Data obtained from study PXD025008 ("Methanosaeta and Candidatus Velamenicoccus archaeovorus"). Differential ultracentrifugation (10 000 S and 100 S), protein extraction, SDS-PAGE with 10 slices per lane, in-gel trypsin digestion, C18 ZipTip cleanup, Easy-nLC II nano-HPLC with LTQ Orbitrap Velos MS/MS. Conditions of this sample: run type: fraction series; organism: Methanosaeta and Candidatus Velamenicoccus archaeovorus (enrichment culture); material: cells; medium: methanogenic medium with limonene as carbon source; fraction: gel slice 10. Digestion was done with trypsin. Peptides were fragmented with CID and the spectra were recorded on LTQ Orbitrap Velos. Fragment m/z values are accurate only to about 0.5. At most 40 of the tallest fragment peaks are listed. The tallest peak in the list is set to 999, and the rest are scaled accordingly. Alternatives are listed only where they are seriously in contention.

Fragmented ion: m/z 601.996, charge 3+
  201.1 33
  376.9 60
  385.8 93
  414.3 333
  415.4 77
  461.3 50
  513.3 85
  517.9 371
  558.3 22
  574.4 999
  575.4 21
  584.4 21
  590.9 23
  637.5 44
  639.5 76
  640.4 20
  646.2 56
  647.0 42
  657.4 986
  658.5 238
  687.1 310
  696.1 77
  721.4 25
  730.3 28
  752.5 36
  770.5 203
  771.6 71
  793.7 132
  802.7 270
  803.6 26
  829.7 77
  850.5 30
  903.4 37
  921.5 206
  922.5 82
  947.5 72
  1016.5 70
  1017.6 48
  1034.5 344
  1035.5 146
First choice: TVEDLYEALIGSVPGIK, probability 99%
Mods: none
Bonds covered: 9 of 16
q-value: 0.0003
Observed mass: 1802.966 Da
Interpreted peaks: b2 = 201.1; y8-H2O^2+ = 376.9; y8^2+ = 385.8; y4 = 414.3; y4 isotope = 415.4; b8^2+ = 461.3; y5 = 513.3; b9^2+ = 517.9; b5 = 558.3; b10^2+ = 574.4; y7 = 657.4; y7 isotope = 658.5; b13-H2O^2+ = 687.1; b13^2+ = 696.1; b6 = 721.4; y8-H2O = 752.5; y8 = 770.5; y8 isotope = 771.6; y15-H2O^2+ = 793.7; y15^2+ = 802.7; b7 = 850.5; b8-H2O = 903.4; b8 = 921.5; b8 isotope = 922.5; b9-H2O = 1016.5; b9-H2O isotope = 1017.6; b9 = 1034.5; b9 isotope = 1035.5